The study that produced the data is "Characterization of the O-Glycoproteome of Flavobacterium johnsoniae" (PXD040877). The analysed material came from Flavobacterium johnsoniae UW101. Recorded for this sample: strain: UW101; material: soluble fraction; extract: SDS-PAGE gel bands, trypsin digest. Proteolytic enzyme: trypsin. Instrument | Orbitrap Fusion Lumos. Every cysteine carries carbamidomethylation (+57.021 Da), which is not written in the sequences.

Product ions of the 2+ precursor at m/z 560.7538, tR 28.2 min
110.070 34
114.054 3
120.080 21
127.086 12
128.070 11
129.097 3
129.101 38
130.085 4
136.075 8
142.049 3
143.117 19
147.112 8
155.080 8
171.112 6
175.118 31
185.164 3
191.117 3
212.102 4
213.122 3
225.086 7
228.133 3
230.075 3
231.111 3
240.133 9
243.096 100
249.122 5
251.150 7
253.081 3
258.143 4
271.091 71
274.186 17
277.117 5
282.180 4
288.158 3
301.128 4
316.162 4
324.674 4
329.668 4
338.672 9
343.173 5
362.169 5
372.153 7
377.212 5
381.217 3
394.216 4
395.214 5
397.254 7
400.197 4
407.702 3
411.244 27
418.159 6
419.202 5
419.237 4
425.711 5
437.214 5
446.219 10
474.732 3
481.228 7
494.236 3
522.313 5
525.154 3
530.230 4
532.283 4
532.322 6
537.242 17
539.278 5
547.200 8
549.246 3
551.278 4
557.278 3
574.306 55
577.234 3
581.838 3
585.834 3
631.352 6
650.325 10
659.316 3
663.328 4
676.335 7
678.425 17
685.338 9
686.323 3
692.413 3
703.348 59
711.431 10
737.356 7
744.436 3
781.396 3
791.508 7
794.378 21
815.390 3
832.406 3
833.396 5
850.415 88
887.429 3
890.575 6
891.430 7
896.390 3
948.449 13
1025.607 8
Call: (+26.02)-DEFEYHVR (probable)
Mods: an acetaldehyde adduct on the N-terminus; Precursor error: -4.9 ppm; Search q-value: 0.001; Protein match: NADH-quinone oxidoreductase subunit F (nuoF, A5FKK2); Position in protein: 420-427; Taxon: Flavobacterium johnsoniae; Order not fixed by the main ion series: none
Annotation: imm(H) (110.070) | a1 (114.054) | imm(F) (120.080) | imm(Y) (136.075) | b1 (142.049) | y1 (175.118) | a2 (243.096) | int(EF-CO) (249.122) | b2-H2O (253.081) | b2 (271.091) | y2 (274.186) | int(EF) (277.117) | int(YH) (301.128) | y5-H2O++ (343.173) | y3-NH3 (394.216) | int(YHV) (400.197) | y3 (411.244) | b3 (418.159) | y6++ (425.711) | y7-H2O++ (481.228) | b4 (547.200) | y4-NH3 (557.278) | y4 (574.306) | int(FEYH) (577.234) | y5-H2O (685.338) | y5-NH3 (686.323) | y5 (703.348) | y6-H2O (832.406) | y6-NH3 (833.396) | y6 (850.415)